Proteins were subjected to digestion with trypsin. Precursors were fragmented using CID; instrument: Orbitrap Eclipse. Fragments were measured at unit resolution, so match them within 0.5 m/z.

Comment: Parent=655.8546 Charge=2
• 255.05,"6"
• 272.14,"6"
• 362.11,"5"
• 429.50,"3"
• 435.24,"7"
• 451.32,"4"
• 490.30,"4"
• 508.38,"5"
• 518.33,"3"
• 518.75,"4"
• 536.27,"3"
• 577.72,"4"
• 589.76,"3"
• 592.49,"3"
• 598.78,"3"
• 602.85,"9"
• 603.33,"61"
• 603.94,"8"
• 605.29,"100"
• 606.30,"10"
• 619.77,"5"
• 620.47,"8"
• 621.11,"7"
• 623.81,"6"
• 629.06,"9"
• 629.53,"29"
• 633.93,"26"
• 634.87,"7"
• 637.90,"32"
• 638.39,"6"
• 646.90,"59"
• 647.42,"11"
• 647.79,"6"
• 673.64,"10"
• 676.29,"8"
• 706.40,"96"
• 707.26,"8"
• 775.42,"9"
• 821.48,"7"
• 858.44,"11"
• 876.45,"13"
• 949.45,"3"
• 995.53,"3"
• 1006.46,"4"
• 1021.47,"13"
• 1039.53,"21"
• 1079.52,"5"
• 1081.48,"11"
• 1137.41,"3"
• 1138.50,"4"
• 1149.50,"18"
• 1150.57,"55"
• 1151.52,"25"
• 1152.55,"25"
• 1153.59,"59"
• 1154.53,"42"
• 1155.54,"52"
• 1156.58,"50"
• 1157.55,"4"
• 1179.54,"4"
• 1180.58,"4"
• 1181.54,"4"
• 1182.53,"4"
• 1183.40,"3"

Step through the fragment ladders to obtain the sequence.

With m/z 655.8546 and charge 2+, the precursor has a neutral mass of 1309.695 Da.

In the y series, reading runs from the C-terminus and begins at water plus a proton (19.018):
y2 272.14: +253.12 = perhaps P + R (order unknown)
y3 435.24: +163.10 = Y
y4 536.27: +101.03 = T
y6 706.40: +170.13 = perhaps A + V, or G + L/I (order unknown)
y7 821.48: +115.08 = D
y8 949.45: +127.97 = Q
Mass difference, last y ion to MH+: 361.25 = G with the terminal +304.21

b ions, from the N-terminus, starting at a proton (1.007):
b1 362.11: +361.10 = G with the terminal +304.21
b2 490.30: +128.19 = Q
b3 605.29: +114.99 = D
b4 676.29: +71.00 = A
b5 775.42: +99.13 = V
b6 876.45: +101.03 = T
b7 1039.53: +163.08 = Y
Subtracting water and the last b ion from MH+: 253.16 = perhaps P + R (order unknown)

What the steps support is [TMTpro]-GQDAVTY<253.12>; they leave the rest open.

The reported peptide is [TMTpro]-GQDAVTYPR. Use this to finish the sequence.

253.12 = PR (calculated 253.154)
Peptide mass: 1309.695 Da (calculated).

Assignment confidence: 99%
What each peak is: 255.05 [y2-NH3], 272.14 [y2], 362.11 [b1], 435.24 [y3], 490.30 [b2], 518.33 [y4-H2O], 536.27 [y4], 605.29 [b3], 606.30 [b3 iso1], 646.90 [p-H2O 2+], 676.29 [b4], 706.40 [y6], 707.26 [y6 iso1], 775.42 [b5], 821.48 [y7], 858.44 [b6-H2O], 876.45 [b6], 949.45 [y8], 1021.47 [b7-H2O], 1039.53 [b7]